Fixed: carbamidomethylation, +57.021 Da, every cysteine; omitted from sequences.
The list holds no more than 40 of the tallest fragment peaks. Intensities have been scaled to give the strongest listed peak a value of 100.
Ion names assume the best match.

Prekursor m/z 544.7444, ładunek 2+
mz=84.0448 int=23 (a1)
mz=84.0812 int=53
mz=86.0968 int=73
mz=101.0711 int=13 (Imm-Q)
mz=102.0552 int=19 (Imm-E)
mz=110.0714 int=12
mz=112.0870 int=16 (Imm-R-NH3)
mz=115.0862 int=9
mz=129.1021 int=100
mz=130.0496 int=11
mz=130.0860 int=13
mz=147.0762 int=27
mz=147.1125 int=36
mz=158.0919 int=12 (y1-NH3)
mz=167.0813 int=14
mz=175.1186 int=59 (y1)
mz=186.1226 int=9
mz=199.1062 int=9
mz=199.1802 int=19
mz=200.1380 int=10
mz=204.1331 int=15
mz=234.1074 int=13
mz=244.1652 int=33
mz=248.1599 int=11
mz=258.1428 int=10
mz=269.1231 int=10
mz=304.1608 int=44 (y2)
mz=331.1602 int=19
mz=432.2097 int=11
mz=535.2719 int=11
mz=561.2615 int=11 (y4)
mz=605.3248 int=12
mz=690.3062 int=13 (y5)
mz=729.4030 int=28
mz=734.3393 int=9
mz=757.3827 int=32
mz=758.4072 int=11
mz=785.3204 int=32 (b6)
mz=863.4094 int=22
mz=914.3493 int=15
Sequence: [Gln->pyro-Glu]-QMREQEER (99%)
Formula: C42H69N15O17S | Theoretical neutral mass: 1087.4717 Da | Precursor error: +2.4 ppm | Matched intensity: 27% | Bond coverage: 4 of 7 | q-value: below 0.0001 | Precursor neutral mass: 1087.474 Da

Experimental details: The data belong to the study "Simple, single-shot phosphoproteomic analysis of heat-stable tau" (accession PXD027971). The study covers Macaca mulatta and Rattus norvegicus. The sample: material: dorsolateral prefrontal cortex; time: 28.6 years of age; age group: aged; extract: heat-stable fraction, total lysate (unenriched). Digest: trypsin. Tandem mass spectra were obtained on Q Exactive.